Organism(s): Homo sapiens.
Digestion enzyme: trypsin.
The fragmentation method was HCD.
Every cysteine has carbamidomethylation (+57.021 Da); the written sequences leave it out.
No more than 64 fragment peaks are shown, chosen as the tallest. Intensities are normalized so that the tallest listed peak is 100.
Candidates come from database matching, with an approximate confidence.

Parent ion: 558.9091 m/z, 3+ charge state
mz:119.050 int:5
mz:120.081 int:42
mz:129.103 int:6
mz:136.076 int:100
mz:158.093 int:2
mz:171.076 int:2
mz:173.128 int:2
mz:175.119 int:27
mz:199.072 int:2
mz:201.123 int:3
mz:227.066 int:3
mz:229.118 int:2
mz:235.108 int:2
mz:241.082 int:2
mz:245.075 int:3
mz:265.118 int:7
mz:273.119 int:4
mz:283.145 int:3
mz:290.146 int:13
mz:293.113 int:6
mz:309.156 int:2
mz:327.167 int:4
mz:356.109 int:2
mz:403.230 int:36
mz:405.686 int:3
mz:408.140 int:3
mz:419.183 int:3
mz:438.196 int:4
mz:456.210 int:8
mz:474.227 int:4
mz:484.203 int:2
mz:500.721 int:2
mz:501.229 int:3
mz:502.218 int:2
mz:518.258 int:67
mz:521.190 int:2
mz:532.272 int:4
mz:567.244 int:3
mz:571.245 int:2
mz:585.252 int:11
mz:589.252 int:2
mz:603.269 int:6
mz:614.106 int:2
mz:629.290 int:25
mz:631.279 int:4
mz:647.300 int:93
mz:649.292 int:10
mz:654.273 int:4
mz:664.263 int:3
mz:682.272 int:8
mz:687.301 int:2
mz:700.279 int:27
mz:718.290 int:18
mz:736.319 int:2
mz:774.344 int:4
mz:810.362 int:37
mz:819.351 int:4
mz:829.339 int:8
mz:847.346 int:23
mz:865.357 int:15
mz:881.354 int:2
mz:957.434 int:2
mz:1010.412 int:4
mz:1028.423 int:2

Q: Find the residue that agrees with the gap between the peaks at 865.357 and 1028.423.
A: With a residue mass of 163.063, tyrosine (Y) matches the gap of 163.066.

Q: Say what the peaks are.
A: 175.119 [y1], 290.146 [y2], 403.230 [y3], 518.258 [y4], 647.300 [y5], 810.362 [y6], 405.686 [y6(2+)], 957.434 [y7], 718.290 [b6], 865.357 [b7], 1028.423 [b8], 158.093 [y1-NH3], 273.119 [y2-NH3], 501.229 [y4-NH3], 629.290 [y5-H2O], 199.072 [b2-H2O], 327.167 [b3-H2O], 456.210 [b4-H2O], 585.252 [b5-H2O], 700.279 [b6-H2O], 847.346 [b7-H2O], 1010.412 [b8-H2O], 201.123 [int. DL-CO], 227.066 [int. ED-H2O], 229.118 [int. DL], 245.075 [int. ED], 265.118 [int. YE-CO], 293.113 [int. YE], 408.140 [int. YED], 502.218 [int. KEED], 521.190 [int. EEDF], 120.081 [immonium F], 136.076 [immonium Y]

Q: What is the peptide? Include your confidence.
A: ESKEEDFYEDLDR
P(correct): 99%

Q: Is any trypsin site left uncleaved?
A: Missed after K3; count 1.

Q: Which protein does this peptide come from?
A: Guanylate cyclase soluble subunit beta-1 (GUCY1B1, Q02153), residues 185 to 197.